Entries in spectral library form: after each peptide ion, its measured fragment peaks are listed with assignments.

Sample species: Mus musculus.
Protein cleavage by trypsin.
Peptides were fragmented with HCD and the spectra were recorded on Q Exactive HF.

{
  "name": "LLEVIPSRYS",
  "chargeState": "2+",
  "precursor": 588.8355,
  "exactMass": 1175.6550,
  "peakList": [[120.0810, 1981], [129.0660, 503], [129.1025, 1841], [130.0653, 948], [130.0865, 580], [132.0808, 388], [136.0759, 1506, "immonium Y"], [147.0766, 604], [147.1132, 727], [157.1338, 508], [158.0921, 323], [159.0771, 408], [159.0917, 3120], [166.0527, 643], [169.1337, 558], [173.1287, 1099], [175.1190, 1573], [183.1130, 1097], [185.1288, 583], [185.1649, 1506, "internal VI-CO"], [187.0871, 452], [187.1078, 981], [187.1435, 459], [197.1286, 390], [199.1806, 9862, "a2"], [201.1235, 2369, "internal EV-CO"], [211.1443, 352, "internal IP"], [213.1602, 848, "internal VI"], [215.1029, 330], [215.1389, 681, "internal LE-CO"], [217.1345, 378], [227.1754, 5878, "b2"], [229.1181, 1529, "internal EV"], [233.1653, 361], [239.1138, 342], [243.1341, 1655, "internal LE"], [256.1660, 323], [305.1519, 795, "y5^2"], [324.1658, 421], [338.1828, 334], [341.1921, 857, "internal PSR"], [342.2023, 1972, "internal LEV"], [356.2181, 3755, "b3"], [427.2929, 849, "a4"], [455.2864, 1572, "b4"], [512.2469, 378, "y4"], [539.3376, 430], [555.3611, 866], [591.2878, 432, "y5-H2O"], [592.2722, 817, "y5-NH3"], [609.2994, 9999, "y5"], [630.3566, 322], [722.3831, 3510, "y6"], [777.4296, 453], [799.4830, 504], [818.3506, 388], [821.4515, 2885, "y7"], [823.4481, 323], [892.4523, 331], [932.4733, 521], [950.4933, 3818, "y8"], [961.5179, 344], [963.4871, 466], [1063.5790, 336, "y9"]]
}
ID confidence: 99%

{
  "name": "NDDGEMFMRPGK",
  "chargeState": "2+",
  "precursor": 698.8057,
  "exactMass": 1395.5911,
  "peakList": [[120.0811, 3908, "immonium F"], [129.1024, 5424, "y1-H2O"], [130.0868, 1673, "y1-NH3"], [133.0601, 1060], [136.0756, 2986], [147.1125, 1966, "y1"], [158.0923, 1736], [159.1122, 997], [169.1337, 3238], [171.0756, 1024], [171.1478, 1117], [173.1277, 1324], [175.1190, 8006], [183.1127, 1032], [184.0709, 1092], [187.0709, 972], [187.1078, 5112, "y2-NH3"], [197.1287, 5364], [199.1437, 2259], [201.1234, 2058], [202.0816, 1301, "a2"], [216.0969, 1161], [217.0803, 1216], [221.1275, 1449], [228.1343, 4978], [229.1170, 1516], [230.0771, 2803, "b2"], [231.1124, 1141], [242.1485, 1234], [249.1237, 1783], [258.1446, 4056], [260.1059, 1044], [267.1145, 979], [276.1331, 1464], [285.1542, 1403], [292.1278, 1374], [293.1121, 1237], [301.1867, 2984, "y3"], [302.1706, 9999], [305.1609, 2721], [314.1691, 1244], [327.2019, 6638], [328.1864, 3680], [359.1660, 1467], [369.2126, 1893], [373.2081, 2273], [377.1829, 1709], [398.2400, 1966], [399.2225, 1319], [406.2100, 2068], [413.2367, 1972], [440.2513, 2147], [441.2679, 1309], [457.2852, 1395, "y4"], [588.3288, 2003, "y5"], [654.3339, 1339], [680.3400, 1495], [681.3298, 2451], [735.3936, 3080, "y6"], [866.4363, 3242, "y7"], [867.4291, 1195], [1052.5017, 1749, "y9"], [1053.4886, 956], [1167.5175, 1033, "y10"]]
}
ID confidence: 99%

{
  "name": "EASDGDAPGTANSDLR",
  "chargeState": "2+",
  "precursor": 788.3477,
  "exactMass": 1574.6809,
  "peakList": [[129.1019, 636], [138.0545, 506], [155.0813, 884, "internal PG"], [173.0918, 926, "a2"], [175.1188, 865, "y1"], [183.0762, 749, "b2-H2O"], [201.0877, 1131, "b2"], [203.0663, 852, "internal SD"], [227.1024, 323], [244.0930, 349, "internal GDA"], [260.0876, 810, "internal SDG"], [270.1086, 815, "b3-H2O"], [288.0820, 1192, "internal DGD"], [288.1736, 415], [288.2030, 4724, "y2"], [318.1448, 793], [357.1017, 1207], [359.1183, 373, "internal DGDA"], [367.1243, 406], [375.1163, 1210, "internal SDGD"], [385.1347, 624, "b4-H2O"], [403.2331, 466, "y3"], [428.1398, 458], [446.1516, 536], [465.7354, 1208, "y9^2"], [490.2634, 466, "y4"], [539.1727, 586], [557.1821, 760, "b6-H2O"], [604.3045, 591, "y5"], [628.2197, 420, "b7-H2O"], [643.2653, 418], [646.2347, 391, "b7"], [675.3466, 1136, "y6"], [776.3904, 421, "y7"], [833.4121, 922, "y8"], [912.4587, 398, "y9-H2O"], [913.4507, 580], [930.4637, 9999, "y9"], [1001.5010, 1622, "y10"], [1173.5485, 764, "y12"]]
}
ID confidence: 99%

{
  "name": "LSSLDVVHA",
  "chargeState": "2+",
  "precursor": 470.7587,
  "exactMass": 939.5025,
  "peakList": [[120.0809, 3823], [125.1071, 770], [128.1067, 460], [129.1022, 2676], [130.0499, 589], [130.0867, 1120], [136.0757, 3066], [143.1174, 795], [147.1126, 1438], [148.0602, 703], [155.0814, 501], [155.1176, 1694], [156.0765, 838], [171.1128, 2490], [173.1283, 6899, "a2"], [175.1190, 1022], [183.1131, 1372, "b2-H2O"], [183.1490, 3405], [185.1647, 928], [191.1174, 461], [199.1077, 1459], [199.1805, 578], [201.1231, 2678, "b2"], [209.1033, 2292, "y2-H2O"], [211.1436, 1522], [213.1589, 561], [219.1127, 619], [225.0980, 513], [227.1138, 9999, "y2"], [227.1367, 529], [227.1748, 1210], [237.1338, 1369], [241.0804, 450], [248.1600, 625], [252.1336, 580], [253.1183, 770], [259.0924, 522], [270.1459, 1005, "b3-H2O"], [292.1291, 449], [305.1825, 1667], [312.1908, 530], [316.1503, 1476, "internal SLD"], [324.2275, 620], [326.1810, 2018, "y3"], [340.2584, 542], [341.2173, 665], [403.1812, 663, "internal SSLD"], [404.2502, 2099], [415.2169, 828, "internal SLDV"], [420.7821, 1874], [425.2512, 812, "y4"], [451.2282, 476, "internal DVVH"], [484.2387, 670], [502.2517, 451], [517.3357, 2037], [540.2784, 1841, "y5"], [630.4182, 4087], [653.3609, 655, "y6"], [674.3238, 612], [738.3776, 507], [740.3984, 1254, "y7"], [743.5026, 2802], [827.4208, 1459, "y8"], [840.5539, 555]]
}
ID confidence: 99%